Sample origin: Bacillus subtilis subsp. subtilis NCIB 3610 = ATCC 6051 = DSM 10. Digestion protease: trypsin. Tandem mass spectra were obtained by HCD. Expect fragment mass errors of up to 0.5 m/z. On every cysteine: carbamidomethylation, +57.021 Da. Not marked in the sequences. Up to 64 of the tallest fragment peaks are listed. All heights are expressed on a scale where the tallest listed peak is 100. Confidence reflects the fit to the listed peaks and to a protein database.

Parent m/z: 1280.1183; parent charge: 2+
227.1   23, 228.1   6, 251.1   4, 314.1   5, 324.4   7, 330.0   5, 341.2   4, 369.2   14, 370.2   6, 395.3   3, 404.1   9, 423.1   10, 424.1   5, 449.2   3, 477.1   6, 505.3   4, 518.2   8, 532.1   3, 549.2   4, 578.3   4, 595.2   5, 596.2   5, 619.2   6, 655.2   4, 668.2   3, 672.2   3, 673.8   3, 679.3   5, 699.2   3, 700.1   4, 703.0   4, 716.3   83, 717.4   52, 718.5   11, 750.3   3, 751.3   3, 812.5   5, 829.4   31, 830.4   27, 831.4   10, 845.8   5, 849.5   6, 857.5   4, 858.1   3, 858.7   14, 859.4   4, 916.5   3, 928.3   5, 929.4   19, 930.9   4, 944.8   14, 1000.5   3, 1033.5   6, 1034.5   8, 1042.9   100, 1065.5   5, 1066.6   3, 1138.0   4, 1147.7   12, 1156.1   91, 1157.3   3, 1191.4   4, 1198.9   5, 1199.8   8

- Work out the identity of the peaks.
  716.3 (y7), 829.4 (y8), 404.1 (y4), 518.2 (y5), 477.1 (b4), 619.2 (y6), 928.3 (y9), 1065.5 (y10), 655.2 (b6-H2O), 251.1 (b2), 449.2 (a4), 1066.6 (y10 isotope), 699.2 (y7-NH3)

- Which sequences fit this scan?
  * YSPEPVGDYFAGPNHVLPTNGTAR	almost certain, 99%

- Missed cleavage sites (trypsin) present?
  No.

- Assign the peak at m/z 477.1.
  What appears at m/z 477.1 is b4, namely the first 4 residues (YSPE), charge 1+.

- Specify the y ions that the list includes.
  y4, y5, y6, y7, y8, y9 and y10.